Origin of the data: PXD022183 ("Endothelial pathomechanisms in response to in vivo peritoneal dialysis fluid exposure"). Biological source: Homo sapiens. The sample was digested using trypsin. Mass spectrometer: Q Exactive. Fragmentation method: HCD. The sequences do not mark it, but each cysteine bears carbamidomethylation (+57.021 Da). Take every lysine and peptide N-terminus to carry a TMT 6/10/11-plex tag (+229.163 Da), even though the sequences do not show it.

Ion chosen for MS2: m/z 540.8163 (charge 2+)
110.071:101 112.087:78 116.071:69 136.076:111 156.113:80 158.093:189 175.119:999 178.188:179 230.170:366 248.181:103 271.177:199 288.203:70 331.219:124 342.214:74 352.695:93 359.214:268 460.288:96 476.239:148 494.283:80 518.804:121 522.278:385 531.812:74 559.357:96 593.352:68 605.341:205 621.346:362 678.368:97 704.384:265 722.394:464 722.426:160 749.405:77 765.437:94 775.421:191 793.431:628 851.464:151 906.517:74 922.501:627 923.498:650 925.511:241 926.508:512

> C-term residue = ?
That is arginine (R).

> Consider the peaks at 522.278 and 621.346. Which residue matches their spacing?
For a gap of 99.068, the match is valine (V), with residue mass 99.068.

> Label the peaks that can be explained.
{"y1": 175.119, "b5": 793.431, "b4": 722.394, "b2": 522.278, "intact tag": 230.170, "b3": 621.346, "b1": 359.214, "b4-H2O": 704.384, "y2-NH3": 271.177, "b5-H2O": 775.421, "y1-NH3": 158.093, "y6": 722.426, "a1": 331.219, "immonium Y": 136.076, "y5": 559.357, "y4": 460.288, "a5": 765.437, "a2": 494.283, "immonium R-NH3": 112.087, "y3-NH3": 342.214, "precursor-H2O++": 531.812, "b6": 906.517, "y2": 288.203, "a3": 593.352}

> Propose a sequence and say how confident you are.
EYVTAIR
ID confidence: very high

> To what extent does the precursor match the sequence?
Error +0.2 ppm vs. calculated m/z 540.8162.

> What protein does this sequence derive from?
Serotransferrin (TF, P02787), residues 337 to 343.

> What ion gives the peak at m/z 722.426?
Ion y6 is the peak at m/z 722.426: the last 6 residues (YVTAIR), charge 1+.

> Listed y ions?
y1, y2, y4, y5 and y6.